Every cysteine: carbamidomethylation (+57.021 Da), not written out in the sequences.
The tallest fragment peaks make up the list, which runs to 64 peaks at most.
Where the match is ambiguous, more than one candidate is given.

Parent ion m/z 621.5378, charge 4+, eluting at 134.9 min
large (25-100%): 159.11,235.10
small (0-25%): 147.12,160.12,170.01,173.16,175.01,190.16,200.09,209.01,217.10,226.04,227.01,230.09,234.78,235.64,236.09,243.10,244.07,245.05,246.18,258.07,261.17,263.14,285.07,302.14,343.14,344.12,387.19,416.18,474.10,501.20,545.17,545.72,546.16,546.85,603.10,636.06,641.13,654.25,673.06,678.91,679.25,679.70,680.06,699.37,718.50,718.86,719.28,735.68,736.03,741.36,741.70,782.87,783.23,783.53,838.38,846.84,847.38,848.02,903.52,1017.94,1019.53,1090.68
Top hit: DFWDNLEKETDWVRQEMNK [almost certain, 99%]
Chemical formula: C109H159N29O36S
Calculated monoisotopic mass: 2482.1223 Da
Share of listed intensity explained: 40%
Bond coverage: 6 of 18
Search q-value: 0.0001
Protein's organism: Mus musculus
Order taken from the database: D1-F2, D4-K8, E9-D11, W12-M17
What each peak is:
ion	m/z
y1	147.12
imm(W)	159.11
a2	235.10
y2-H2O	243.10
y2	261.17
b2	263.14
y11^2+	718.50
y17^3+	741.36
y16^2+	1017.94
y8	1090.68

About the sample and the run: Species of origin: Mus musculus. The protein sample was treated with trypsin for digestion. Fragments were measured at unit resolution, so match them within 0.5 m/z.